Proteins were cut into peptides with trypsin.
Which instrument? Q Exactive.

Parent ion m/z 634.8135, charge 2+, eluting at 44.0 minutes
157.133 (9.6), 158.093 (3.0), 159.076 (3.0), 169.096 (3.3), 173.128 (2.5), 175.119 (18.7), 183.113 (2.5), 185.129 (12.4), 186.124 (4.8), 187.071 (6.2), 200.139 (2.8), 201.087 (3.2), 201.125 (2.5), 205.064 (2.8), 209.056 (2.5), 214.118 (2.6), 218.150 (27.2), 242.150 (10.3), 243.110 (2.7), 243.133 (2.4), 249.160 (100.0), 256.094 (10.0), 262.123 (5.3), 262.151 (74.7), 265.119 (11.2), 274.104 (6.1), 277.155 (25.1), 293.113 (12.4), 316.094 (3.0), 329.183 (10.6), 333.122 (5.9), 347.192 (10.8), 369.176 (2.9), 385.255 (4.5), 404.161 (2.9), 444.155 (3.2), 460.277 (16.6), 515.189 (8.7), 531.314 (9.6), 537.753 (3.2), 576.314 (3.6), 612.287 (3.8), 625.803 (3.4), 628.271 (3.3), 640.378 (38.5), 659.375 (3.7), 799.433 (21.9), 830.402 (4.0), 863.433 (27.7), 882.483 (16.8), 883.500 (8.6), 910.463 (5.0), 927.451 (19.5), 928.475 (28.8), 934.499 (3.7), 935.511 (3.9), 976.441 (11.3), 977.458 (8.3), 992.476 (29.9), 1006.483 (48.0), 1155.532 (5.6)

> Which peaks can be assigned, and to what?
200.14  y2-H2O
201.13  y2-NH3
218.15  y2
249.16  a2
277.16  b2
329.18  y3-H2O
333.12  internal GM(+15.99)Q
347.19  y3
404.16  internal GM(+15.99)QA
460.28  y4
531.31  y5
625.80  prec-H2O++
659.38  y6
799.43  y8-CH4SO
863.43  y8
928.48  y9-CH4SO
992.48  y9
1155.53  y10

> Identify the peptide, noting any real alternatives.
LYEGM(+15.99)QALEAK
P(correct): 99%

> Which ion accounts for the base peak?
m/z 249.160 represents a2, namely the first 2 residues (LY), charge 1+, minus CO.